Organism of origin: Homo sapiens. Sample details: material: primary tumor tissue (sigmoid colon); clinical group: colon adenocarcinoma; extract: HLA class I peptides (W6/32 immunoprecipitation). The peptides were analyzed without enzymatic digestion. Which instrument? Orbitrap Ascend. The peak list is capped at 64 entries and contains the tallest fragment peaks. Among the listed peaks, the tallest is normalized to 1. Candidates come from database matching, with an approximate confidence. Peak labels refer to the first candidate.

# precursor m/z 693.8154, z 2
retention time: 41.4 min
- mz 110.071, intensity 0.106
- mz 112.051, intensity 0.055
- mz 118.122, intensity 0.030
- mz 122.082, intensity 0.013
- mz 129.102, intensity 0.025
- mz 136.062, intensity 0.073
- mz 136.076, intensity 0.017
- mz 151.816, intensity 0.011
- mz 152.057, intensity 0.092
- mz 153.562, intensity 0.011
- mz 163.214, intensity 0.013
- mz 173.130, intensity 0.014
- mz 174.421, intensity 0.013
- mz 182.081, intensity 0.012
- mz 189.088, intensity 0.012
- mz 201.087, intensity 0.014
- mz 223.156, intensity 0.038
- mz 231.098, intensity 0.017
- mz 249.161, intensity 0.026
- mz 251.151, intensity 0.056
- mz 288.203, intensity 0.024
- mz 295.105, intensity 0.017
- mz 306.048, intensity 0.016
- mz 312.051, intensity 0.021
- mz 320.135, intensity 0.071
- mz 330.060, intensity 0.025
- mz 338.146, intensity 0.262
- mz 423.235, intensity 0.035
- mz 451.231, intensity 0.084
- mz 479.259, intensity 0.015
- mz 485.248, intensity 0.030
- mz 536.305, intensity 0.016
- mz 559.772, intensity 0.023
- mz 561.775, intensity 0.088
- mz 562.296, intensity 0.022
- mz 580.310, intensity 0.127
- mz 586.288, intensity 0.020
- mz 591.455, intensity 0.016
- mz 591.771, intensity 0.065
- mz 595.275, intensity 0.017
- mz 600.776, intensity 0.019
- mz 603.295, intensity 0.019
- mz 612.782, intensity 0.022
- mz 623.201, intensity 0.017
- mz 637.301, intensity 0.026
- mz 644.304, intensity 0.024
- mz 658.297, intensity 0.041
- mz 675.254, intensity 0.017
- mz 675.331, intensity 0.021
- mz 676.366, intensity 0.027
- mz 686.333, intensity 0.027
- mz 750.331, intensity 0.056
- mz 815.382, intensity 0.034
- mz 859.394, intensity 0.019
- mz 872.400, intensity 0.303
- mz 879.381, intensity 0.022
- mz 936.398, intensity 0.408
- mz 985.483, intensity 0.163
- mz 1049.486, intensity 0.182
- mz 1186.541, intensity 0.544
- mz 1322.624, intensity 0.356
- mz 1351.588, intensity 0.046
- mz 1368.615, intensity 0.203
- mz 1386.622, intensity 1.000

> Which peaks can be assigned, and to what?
{"y4": 603.295, "y5 +M[Oxidation]": 750.331, "y6 +E": 879.381, "y7 +G": 936.398, "y8 +L": 1049.486, "y9 +H": 1186.541, "y10^2 +E": 658.297, "b2 +AE": 201.087, "b3 +H": 338.146, "b4 +L": 451.231, "b6 +GE": 637.301, "b10^2": 591.771, "y5-CH4SO": 686.333, "y6-CH4SO": 815.382, "y7-CH4SO": 872.400, "y8-CH4SO": 985.483, "b3-H2O": 320.135, "a4": 423.235, "parent": 1386.622, "immonium H": 110.071}

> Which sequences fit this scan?
AEHLGEM[Oxidation]NRQW - 99%

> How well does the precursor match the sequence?
The calculated value is m/z 693.8146, and the resulting error is +1.2 ppm.

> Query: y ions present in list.
y4, y5, y6, y7, y8, y9 and y10.

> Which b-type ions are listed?
b2, b3, b4, b6 and b10.